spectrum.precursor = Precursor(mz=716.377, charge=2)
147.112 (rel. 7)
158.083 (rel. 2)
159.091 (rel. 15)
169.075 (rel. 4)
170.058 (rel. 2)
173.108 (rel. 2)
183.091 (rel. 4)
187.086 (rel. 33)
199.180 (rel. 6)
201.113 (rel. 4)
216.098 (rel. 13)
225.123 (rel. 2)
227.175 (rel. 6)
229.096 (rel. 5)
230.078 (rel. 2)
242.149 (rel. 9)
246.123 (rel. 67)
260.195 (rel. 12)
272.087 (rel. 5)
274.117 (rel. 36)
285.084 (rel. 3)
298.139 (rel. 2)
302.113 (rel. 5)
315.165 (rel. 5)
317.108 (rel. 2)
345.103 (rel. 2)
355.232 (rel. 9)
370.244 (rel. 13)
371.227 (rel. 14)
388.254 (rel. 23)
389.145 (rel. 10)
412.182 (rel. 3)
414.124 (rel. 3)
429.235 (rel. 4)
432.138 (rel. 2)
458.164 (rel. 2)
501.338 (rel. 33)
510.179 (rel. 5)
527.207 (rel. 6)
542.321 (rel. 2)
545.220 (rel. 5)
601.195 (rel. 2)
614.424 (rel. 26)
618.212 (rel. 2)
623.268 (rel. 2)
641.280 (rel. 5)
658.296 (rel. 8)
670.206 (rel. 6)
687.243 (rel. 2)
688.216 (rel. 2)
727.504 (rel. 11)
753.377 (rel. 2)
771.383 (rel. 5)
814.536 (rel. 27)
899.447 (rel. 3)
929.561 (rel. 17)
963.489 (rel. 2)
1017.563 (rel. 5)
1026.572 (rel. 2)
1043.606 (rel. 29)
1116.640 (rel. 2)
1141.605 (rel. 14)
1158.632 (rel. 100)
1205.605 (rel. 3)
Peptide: SWDNDSLLLQLK (confident, 99%)
Intensity explained: 76%
Cleavages seen: 10 of 11
Protein match: Alpha,alpha-trehalose-phosphate synthase [UDP-forming] 5 (TPS5, O23617)
Organism: Arabidopsis thaliana
Precursor neutral mass: 1430.739 Da
Peptide ends: one end was not made by the enzyme
Fragment ions:
mz,ion
1158.632,y10+
246.123,a2+
274.117,b2+
501.338,y4+
1043.606,y9+
814.536,y7+
614.424,y5+
388.254,y3+
929.561,y8+
159.091,immonium W
371.227,y3-NH3+
1141.605,y10-NH3+
370.244,y3-H2O+
260.195,y2+
727.504,y6+
389.145,b3+
355.232,internal LLQ
242.149,internal LQ
147.112,y1+
199.180,internal LL-CO
227.175,internal LL
302.113,internal WD
429.235,internal DSLL
230.078,internal DN
345.103,internal DND
432.138,internal DNDS
618.212,b5+
688.216,b6-NH3+
1026.572,y9-NH3+
317.108,internal NDS

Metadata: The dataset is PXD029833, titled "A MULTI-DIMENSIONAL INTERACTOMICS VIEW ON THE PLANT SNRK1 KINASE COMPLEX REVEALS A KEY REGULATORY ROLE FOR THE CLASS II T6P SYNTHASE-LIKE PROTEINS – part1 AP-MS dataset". The sample was sourced from Arabidopsis thaliana. Enzymatic digestion was performed using trypsin.